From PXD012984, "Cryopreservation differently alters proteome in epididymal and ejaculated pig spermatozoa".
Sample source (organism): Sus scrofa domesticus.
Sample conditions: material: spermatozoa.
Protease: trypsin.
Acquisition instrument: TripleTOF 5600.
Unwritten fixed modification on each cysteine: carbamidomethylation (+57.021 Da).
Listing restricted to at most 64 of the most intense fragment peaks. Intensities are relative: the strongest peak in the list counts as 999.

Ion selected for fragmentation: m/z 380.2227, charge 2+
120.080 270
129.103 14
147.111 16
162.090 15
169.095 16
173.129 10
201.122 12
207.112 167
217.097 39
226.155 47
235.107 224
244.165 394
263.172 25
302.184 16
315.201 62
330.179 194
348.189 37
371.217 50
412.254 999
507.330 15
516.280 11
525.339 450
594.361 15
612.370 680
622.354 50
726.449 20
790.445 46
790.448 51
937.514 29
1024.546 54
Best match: FSLAPPK
Probability: 80%
Not ruled out: FSLPAPK, probability 20%
The order of two neighbouring residues is in doubt.
Neutral mass: 758.431 Da
Ions assigned (first sequence):
| m/z | ion |
|---|---|
| 120.080 | Imm-F |
| 129.103 | y1-H2O |
| 147.111 | y1 |
| 169.095 | internal-AP |
| 173.129 | internal-SL-CO |
| 201.122 | internal-SL |
| 207.112 | a2 |
| 217.097 | b2-H2O |
| 226.155 | y2-H2O |
| 235.107 | b2 |
| 244.165 | y2 |
| 263.172 | y5^2 |
| 330.179 | b3-H2O |
| 348.189 | b3 |
| 371.217 | prec-H2O^2 |
| 412.254 | y4 |
| 516.280 | b5 |
| 525.339 | y5 |
| 594.361 | y6-H2O |
| 612.370 | y6 |